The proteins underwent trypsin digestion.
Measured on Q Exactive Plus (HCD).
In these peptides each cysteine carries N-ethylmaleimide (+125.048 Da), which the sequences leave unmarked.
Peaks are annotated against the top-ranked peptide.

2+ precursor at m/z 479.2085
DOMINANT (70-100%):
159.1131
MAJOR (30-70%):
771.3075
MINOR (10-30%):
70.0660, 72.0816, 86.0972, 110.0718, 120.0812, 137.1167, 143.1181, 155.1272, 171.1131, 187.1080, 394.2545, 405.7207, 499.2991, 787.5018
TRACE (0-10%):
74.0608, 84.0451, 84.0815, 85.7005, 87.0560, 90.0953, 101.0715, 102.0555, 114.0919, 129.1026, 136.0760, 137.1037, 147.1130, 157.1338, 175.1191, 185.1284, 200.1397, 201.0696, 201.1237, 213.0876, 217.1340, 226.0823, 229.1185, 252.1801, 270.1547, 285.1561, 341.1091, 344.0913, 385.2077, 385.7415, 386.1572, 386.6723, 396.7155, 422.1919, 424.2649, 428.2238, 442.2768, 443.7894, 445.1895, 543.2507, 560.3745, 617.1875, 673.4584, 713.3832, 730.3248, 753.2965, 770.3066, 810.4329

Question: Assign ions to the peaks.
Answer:
ion	m/z
Imm-V	72.0816
Imm-T	74.0608
y1-H2O	137.1167
y1	155.1272
a2	159.1131
b2	187.1080
y2	270.1547
internal CD	344.0913
y6^2	386.1572
y4	428.2238
y5	543.2507
y6-H2O	753.2965
y6	771.3075

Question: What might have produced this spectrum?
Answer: {"SVCDGTDK[Label:13C(6)15N(2)]": "99%"}

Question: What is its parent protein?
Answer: Chaperonin containing TCP1 subunit 6 (CCT6, Q9VXQ5), residues 282 to 289.

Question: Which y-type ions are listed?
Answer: y1, y2, y4, y5 and y6.

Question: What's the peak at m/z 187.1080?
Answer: What appears at m/z 187.1080 is b2, namely the first 2 residues (SV), charge 1+.